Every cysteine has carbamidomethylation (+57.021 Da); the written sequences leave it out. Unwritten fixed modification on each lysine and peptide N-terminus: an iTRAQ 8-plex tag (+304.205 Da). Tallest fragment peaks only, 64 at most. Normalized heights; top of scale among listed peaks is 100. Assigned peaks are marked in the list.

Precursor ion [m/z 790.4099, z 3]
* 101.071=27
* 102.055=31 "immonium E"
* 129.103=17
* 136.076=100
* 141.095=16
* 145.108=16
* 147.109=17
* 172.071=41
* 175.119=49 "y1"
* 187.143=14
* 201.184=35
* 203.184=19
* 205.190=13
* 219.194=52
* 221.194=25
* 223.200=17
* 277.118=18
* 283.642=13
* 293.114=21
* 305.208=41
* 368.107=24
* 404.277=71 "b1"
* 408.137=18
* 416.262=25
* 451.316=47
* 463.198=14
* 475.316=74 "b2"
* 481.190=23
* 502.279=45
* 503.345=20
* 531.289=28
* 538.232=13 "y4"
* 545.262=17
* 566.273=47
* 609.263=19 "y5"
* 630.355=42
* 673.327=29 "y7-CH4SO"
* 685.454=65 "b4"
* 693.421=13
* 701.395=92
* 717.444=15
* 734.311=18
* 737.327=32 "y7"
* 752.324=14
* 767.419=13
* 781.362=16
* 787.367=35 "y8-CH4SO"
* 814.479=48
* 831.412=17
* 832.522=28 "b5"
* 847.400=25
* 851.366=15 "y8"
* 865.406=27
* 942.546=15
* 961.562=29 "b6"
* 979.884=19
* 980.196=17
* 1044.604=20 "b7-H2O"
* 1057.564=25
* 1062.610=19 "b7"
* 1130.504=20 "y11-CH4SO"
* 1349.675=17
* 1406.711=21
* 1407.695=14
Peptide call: VAPLFETLDDLNGAADTM[Oxidation]R
Probability: 90%
Chemical formula: C95[13C]7H165N26[15N]O35S
Share of listed intensity explained: 30%
Cleavages seen: 11 of 18
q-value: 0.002
From protein: phosphoenolpyruvate carboxylase (ptpepc2, F1SXA2)
Protein positions: 627-645
Observed mass: 2368.208 Da

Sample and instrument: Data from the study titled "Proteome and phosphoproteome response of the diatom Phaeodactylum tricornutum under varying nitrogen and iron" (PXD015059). Biological source: Phaeodactylum tricornutum. Recorded for this sample: material: cells. Peptides were produced with trypsin as the protease. What were the spectra measured on? LTQ Orbitrap Velos.